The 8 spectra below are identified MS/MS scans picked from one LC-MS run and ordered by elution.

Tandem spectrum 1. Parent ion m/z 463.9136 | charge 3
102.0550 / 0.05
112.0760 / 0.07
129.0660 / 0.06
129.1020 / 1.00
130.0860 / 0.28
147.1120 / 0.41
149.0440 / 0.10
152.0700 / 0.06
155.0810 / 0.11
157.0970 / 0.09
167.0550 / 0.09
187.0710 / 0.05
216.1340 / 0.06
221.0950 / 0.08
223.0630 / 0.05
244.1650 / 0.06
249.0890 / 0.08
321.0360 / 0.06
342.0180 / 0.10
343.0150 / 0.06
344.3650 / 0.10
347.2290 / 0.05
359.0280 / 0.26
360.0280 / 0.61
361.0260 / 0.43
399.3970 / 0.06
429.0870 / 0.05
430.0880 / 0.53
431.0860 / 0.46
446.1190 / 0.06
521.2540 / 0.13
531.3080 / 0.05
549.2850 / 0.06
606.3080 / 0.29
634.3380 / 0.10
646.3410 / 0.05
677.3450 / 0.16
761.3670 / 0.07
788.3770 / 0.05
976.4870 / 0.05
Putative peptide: KVDASTGPETKEK
Est. probability: 0.90
Calculated monoisotopic mass: 1388.7147 Da; Backbone bonds with an ion: 3 of 12
Interpreted peaks: 147.1120 (y1), 634.3380 (y5), 976.4870 (y9), 129.1020 (y1-H2O), 130.0860 (y1-NH3), 549.2850 (b11-NH3++), 102.0550 (imm. E)

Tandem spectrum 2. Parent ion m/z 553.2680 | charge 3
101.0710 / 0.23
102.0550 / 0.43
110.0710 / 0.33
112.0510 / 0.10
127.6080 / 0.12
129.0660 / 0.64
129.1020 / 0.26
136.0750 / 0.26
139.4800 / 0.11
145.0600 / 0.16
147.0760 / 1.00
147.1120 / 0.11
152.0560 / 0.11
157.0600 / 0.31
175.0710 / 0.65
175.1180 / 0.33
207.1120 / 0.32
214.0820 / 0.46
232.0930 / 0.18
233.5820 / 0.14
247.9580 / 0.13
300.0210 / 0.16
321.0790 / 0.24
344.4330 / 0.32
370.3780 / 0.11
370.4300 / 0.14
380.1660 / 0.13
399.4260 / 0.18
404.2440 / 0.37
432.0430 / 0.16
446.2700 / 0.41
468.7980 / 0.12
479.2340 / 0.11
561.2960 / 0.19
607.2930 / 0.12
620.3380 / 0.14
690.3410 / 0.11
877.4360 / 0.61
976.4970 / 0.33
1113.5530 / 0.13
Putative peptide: SSGAGGQHVNTTDSAIR
Est. probability: 0.99
Calculated monoisotopic mass: 1656.7816 Da; Backbone bonds with an ion: 8 of 16; Source protein: Peptide chain release factor 1 (prfA, P0A7I2)
Interpreted peaks: 175.1180 (y1), 446.2700 (y4), 561.2960 (y5), 877.4360 (y8), 976.4970 (y9), 1113.5530 (y10), 175.0710 (b2), 232.0930 (b3), 157.0600 (b2-H2O), 214.0820 (b3-H2O), 147.0760 (a2), 129.0660 (int. GA), 145.0600 (int. SG), 380.1660 (int. GGQH), 479.2340 (int. QHVN), 101.0710 (imm. Q), 110.0710 (imm. H)

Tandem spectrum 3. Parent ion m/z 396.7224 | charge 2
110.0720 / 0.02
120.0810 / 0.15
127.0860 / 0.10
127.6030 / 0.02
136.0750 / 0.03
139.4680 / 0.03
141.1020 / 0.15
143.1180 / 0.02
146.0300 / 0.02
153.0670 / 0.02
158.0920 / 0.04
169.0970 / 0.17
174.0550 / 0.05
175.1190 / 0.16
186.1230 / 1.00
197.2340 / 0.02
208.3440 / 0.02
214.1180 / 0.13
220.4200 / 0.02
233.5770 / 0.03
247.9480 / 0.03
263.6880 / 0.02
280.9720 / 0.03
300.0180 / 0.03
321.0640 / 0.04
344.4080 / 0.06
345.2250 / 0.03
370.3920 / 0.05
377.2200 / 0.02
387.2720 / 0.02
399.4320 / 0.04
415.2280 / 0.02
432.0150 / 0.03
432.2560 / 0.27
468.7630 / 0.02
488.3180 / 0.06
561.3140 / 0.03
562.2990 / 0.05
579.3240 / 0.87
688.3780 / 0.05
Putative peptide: NVFSGIR
Est. probability: 0.99
Calculated monoisotopic mass: 791.4290 Da; Backbone bonds with an ion: 4 of 6; Source protein: Methionine--tRNA ligase (metG, Q8X7E7)
Interpreted peaks: 175.1190 (y1), 345.2250 (y3), 432.2560 (y4), 579.3240 (y5), 214.1180 (b2), 158.0920 (y1-NH3), 415.2280 (y4-NH3), 561.3140 (y5-H2O), 562.2990 (y5-NH3), 186.1230 (a2), 120.0810 (imm. F)

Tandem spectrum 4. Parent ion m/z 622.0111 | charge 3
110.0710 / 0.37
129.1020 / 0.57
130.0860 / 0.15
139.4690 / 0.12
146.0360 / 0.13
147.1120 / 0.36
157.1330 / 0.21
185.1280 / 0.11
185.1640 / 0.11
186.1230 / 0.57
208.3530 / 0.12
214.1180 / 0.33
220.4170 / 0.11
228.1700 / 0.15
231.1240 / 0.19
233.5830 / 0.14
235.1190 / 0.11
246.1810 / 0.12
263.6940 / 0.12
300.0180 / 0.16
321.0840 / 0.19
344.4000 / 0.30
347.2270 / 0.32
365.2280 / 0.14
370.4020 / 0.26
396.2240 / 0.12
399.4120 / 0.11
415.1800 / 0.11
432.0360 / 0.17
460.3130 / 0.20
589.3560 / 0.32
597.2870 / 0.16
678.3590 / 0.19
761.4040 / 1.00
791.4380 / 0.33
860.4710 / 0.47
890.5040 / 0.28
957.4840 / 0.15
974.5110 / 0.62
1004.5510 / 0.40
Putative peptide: VKHPSEIVNVGDEITVK
Est. probability: 0.99
Calculated monoisotopic mass: 1863.0102 Da; Backbone bonds with an ion: 12 of 16; Source protein: Small ribosomal subunit protein bS1 (rpsA, P0AG69)
Interpreted peaks: 147.1120 (y1), 246.1810 (y2), 347.2270 (y3), 460.3130 (y4), 589.3560 (y5), 761.4040 (y7), 860.4710 (y8), 974.5110 (y9), 228.1700 (b2), 365.2280 (b3), 678.3590 (b6), 791.4380 (b7), 396.2240 (b7++), 890.5040 (b8), 1004.5510 (b9), 129.1020 (y1-H2O), 130.0860 (y1-NH3), 957.4840 (y9-NH3), 186.1230 (int. VN-CO), 214.1180 (int. VN), 235.1190 (int. HP), 415.1800 (int. GDEI), 110.0710 (imm. H)

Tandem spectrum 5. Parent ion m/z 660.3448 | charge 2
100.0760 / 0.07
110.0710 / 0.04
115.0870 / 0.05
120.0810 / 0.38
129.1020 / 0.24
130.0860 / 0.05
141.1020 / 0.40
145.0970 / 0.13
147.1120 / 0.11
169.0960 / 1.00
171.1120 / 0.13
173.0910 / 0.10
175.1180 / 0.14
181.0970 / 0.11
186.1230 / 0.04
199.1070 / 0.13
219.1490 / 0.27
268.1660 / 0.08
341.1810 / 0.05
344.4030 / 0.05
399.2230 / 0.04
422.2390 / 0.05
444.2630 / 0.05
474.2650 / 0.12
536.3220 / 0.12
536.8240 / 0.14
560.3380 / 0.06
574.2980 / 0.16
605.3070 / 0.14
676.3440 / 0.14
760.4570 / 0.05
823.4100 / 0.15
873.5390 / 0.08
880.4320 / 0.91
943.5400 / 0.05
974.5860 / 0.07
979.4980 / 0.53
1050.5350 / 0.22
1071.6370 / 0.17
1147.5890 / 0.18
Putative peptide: ATPAVGFAMGLER
Est. probability: 0.99
Calculated monoisotopic mass: 1318.6704 Da; Backbone bonds with an ion: 9 of 12; Source protein: Histidine--tRNA ligase (hisS, P60908)
Interpreted peaks: 175.1180 (y1), 474.2650 (y4), 605.3070 (y5), 676.3440 (y6), 823.4100 (y7), 880.4320 (y8), 979.4980 (y9), 1050.5350 (y10), 1147.5890 (y11), 574.2980 (y11++), 173.0910 (b2), 341.1810 (b4), 422.2390 (b5-H2O), 145.0970 (a2), 141.1020 (int. PA-CO), 169.0960 (int. PA), 171.1120 (int. AV), 181.0970 (int. TP-H2O), 199.1070 (int. TP), 268.1660 (int. PAV), 120.0810 (imm. F)

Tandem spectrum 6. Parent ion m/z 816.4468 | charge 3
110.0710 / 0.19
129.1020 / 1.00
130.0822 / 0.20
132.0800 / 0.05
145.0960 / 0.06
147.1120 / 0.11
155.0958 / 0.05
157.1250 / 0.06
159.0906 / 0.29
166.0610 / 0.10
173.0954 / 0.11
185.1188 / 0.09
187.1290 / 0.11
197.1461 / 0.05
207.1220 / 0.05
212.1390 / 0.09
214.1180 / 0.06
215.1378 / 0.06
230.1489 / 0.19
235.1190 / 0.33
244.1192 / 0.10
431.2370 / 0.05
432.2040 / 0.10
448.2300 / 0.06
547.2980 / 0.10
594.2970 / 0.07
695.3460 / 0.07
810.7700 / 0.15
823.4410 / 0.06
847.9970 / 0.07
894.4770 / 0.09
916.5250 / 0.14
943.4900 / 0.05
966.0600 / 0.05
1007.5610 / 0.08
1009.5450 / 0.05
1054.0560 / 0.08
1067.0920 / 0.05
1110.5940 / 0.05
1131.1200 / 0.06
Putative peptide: WGASDVHFVRPVHTVTLLLGDK
Est. probability: 0.90
Calculated monoisotopic mass: 2446.3121 Da; Backbone bonds with an ion: 6 of 21; Source protein: Glycine--tRNA ligase beta subunit (glyS, P67031)
Interpreted peaks: 147.1120 (y1), 847.9970 (y15++), 916.5250 (y16++), 966.0600 (y17++), 1067.0920 (y19++), 1131.1200 (y21++), 129.1020 (y1-H2O), 943.4900 (b17-NH3++), 810.7700 (parent-NH3+++), 110.0710 (imm. H), 159.0906 (imm. W)

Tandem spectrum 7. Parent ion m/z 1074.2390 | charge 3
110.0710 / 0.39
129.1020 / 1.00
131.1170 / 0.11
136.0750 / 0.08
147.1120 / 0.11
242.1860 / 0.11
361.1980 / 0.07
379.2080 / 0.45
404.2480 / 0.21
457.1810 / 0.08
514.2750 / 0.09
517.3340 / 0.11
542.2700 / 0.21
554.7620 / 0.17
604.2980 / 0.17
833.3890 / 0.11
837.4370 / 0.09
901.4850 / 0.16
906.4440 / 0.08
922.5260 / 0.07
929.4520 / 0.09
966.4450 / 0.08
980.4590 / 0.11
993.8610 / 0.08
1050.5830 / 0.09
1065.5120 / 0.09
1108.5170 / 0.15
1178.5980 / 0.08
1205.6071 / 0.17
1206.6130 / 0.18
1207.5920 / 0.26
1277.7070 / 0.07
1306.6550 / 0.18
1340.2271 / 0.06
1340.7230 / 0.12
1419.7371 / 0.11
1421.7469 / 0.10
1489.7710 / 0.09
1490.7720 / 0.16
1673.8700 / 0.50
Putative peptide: LQHYYQFQVVIKPSPDNIQELYLGSLK
Est. probability: 0.99
Calculated monoisotopic mass: 3219.6968 Da; Backbone bonds with an ion: 17 of 26; Source protein: Glycine--tRNA ligase alpha subunit (glyQ, P67026)
Interpreted peaks: 147.1120 (y1), 404.2480 (y4), 517.3340 (y5), 922.5260 (y8), 1050.5830 (y9), 1277.7070 (y11), 1489.7710 (y13), 1673.8700 (y15), 837.4370 (y15++), 901.4850 (y16++), 1340.2271 (y23++), 1421.7469 (y24++), 993.8610 (y25+++), 379.2080 (b3), 542.2700 (b4), 833.3890 (b6), 980.4590 (b7), 1108.5170 (b8), 554.7620 (b8++), 1207.5920 (b9), 604.2980 (b9++), 1306.6550 (b10), 1419.7371 (b11), 129.1020 (y1-H2O), 242.1860 (y2-H2O), 361.1980 (b3-H2O), 1205.6071 (b20-H2O++), 514.2750 (a4), 110.0710 (imm. H), 136.0750 (imm. Y), 1340.7230 (y23++ iso1), 1490.7720 (y13 iso1)

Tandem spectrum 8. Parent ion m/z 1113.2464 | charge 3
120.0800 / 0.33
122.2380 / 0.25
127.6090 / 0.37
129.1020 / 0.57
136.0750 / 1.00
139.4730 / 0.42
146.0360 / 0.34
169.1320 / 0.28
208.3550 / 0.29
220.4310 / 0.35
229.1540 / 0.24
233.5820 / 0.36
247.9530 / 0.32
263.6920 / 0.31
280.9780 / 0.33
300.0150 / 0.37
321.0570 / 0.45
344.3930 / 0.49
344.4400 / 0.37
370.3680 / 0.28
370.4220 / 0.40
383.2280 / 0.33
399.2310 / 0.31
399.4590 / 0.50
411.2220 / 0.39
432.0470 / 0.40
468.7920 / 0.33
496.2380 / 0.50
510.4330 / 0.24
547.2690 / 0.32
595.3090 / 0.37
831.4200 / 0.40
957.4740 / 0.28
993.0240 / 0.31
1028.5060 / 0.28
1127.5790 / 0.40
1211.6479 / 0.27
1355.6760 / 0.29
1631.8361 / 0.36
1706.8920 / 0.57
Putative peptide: NKGVQAMLDAVIDYLPSPVDVPAINGILDDGK
Est. probability: 0.90
Calculated monoisotopic mass: 3336.7275 Da; Backbone bonds with an ion: 9 of 31; Source protein: Elongation factor G (fusA, P0A6N0)
Interpreted peaks: 547.2690 (y5), 831.4200 (y8), 1211.6479 (y12), 1706.8920 (y17), 399.2310 (b4), 957.4740 (b9), 1028.5060 (b10), 1127.5790 (b11), 1355.6760 (b13), 1631.8361 (b15), 129.1020 (y1-H2O), 411.2220 (int. PVDV), 496.2380 (int. PSPVD), 136.0750 (imm. Y)

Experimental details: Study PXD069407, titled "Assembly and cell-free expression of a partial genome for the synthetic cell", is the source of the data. A multicistronic plasmid carrying several genes relevant to a synthetic cell, forming a partial minimal genome, was expressed in the recombinant PURE cell-free system. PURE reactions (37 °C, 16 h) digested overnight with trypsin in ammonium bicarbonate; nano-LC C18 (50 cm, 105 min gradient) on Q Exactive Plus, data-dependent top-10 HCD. Conditions of this sample: material: cell-free expression reaction (PURE system); time: 16 h at 37 °C; extract: tryptic digest. The proteins had been digested by trypsin.